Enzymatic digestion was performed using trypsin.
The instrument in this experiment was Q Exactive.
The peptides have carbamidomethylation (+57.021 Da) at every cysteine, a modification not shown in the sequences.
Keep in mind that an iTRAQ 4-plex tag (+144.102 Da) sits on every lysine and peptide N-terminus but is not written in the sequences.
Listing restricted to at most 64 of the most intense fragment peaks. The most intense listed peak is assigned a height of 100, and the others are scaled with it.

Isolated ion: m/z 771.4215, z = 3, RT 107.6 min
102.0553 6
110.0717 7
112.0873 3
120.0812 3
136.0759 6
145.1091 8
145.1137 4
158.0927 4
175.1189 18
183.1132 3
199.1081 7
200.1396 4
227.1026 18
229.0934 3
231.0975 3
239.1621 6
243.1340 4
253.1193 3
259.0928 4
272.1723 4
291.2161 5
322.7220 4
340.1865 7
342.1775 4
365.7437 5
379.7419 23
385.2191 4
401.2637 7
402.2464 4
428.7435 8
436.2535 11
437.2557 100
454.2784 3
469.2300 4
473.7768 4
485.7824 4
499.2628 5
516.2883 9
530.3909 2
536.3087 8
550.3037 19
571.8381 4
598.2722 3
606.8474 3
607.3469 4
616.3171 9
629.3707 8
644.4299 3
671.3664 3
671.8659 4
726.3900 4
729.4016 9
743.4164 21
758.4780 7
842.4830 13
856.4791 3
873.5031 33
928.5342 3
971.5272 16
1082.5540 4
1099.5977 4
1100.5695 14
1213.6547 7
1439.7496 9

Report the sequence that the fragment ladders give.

The precursor at m/z 771.4215 with charge 3+ has a neutral mass of 2311.243 Da.

For the y series, read from the C-terminus and start from water plus a proton (19.018):
y1 175.1189: +156.1011 = R
y3 402.2464: +227.1275 = tentatively A + R, or L/I + N, or Q + V, order unknown
y4 516.2883: +114.0419 = N
y5 629.3707: +113.0824 = L/I
y6 743.4164: +114.0457 = N
y7 842.4830: +99.0666 = V
y8 971.5272: +129.0442 = E
y9 1100.5695: +129.0423 = E
y10 1213.6547: +113.0852 = L/I
y12 1439.7496: +226.0949 = tentatively E + P, order unknown
MH+ - last y ion: 872.50 = residues not identified by this step

The b series goes from the N-terminus, and its starting value is a proton (1.007):
b2 530.3909: +529.3836 = tentatively K(+144.10) + L/I, after taking off the terminal +144.10, order unknown
b3 644.4299: +114.0390 = N
b4 758.4780: +114.0481 = N
b5 873.5031: +115.0251 = D
b7 1099.5977: +226.0946 = tentatively E + P, order unknown

The steps fix (529.3836 Da)NND(226.0946 Da)LEEVNLN(227.1275 Da)R, where a mass stands for residues that they leave open. Leu and Ile weigh the same, so both are written L.

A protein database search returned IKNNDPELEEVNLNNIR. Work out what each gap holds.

(itraq4)-IK(itraq4) accounts for the 529.3836 gap (calc. 529.383).
PE accounts for the 226.0946 gap (calc. 226.095).
NI accounts for the 227.1275 gap (calc. 227.127).
The whole peptide comes to 2311.238 Da, against 2311.243 measured.

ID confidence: very strong, 99%
Marked peaks:
102.0553	immonium E
112.0873	immonium R-NH3
145.1091	tag ion
158.0927	y1-NH3+
175.1189	y1+
199.1081	int PE-CO
227.1026	int PE
229.0934	int NN
231.0975	int EE-CO
243.1340	int EL
259.0928	int EE
322.7220	b3++
340.1865	int PEL
342.1775	int NLN
379.7419	b4++
385.2191	y3-NH3+
402.2464	y3+
428.7435	b5-NH3++
437.2557	b5++
469.2300	int PELE
485.7824	b6++
499.2628	y4-NH3+
516.2883	y4+
530.3909	b2+
550.3037	b7++
598.2722	int PELEE
606.8474	b8++
607.3469	b8++ isotope
616.3171	int KNND
629.3707	y5+
644.4299	b3+
671.3664	b9++
671.8659	b9++ isotope
726.3900	y6-NH3+
743.4164	y6+
758.4780	b4+
842.4830	y7+
856.4791	b5-NH3+
873.5031	b5+
971.5272	y8+
1099.5977	b7+
1100.5695	y9+
1213.6547	y10+
1439.7496	y12+